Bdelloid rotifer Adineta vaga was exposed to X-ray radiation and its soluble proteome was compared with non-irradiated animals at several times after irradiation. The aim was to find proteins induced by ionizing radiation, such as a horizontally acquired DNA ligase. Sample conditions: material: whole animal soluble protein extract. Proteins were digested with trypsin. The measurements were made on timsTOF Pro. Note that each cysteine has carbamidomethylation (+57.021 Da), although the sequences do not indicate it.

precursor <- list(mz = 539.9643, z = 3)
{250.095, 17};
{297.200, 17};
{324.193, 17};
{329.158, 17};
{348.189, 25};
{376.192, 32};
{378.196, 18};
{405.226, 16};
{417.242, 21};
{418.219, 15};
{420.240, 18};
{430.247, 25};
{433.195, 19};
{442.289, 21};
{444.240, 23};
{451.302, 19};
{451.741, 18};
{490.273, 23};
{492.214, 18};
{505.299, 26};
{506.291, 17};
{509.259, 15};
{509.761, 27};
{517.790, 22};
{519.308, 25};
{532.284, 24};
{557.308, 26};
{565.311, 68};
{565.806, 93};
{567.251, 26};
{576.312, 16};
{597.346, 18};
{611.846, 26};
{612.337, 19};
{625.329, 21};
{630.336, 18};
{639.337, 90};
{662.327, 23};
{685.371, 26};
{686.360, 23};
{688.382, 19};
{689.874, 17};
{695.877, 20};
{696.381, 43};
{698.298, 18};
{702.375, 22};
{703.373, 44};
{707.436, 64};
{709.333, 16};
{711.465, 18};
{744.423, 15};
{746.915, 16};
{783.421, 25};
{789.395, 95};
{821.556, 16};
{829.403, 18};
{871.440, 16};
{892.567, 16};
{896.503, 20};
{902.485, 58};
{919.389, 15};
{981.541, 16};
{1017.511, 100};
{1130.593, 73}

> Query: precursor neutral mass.
1616.871 Da, found by subtracting 1.00728 from the m/z and multiplying the difference by 3.

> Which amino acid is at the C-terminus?
Arginine, R.

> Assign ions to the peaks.
565.311: y4; 702.375: y5 +H; 789.395: y6 +S; 902.485: y7 +L; 451.741: y7++; 1017.511: y8 +D; 509.259: y8++; 1130.593: y9 +L; 565.806: y9++; 639.337: y10++ +F; 695.877: y11++ +L; 630.336: y10-H2O++; 324.193: b3-NH3

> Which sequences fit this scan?
NLLFLDLSHNYIR [99%]

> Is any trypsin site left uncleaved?
Zero.

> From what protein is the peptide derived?
Uncharacterized protein (EDS130_LOCUS17651, A0A814KXG7, Adineta ricciae), residues 169 to 181 (other genes whose proteins hold it: 4).

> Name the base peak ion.
The peak at m/z 1017.511 is the ion y8, which here means the last 8 residues (DLSHNYIR), charge 1+.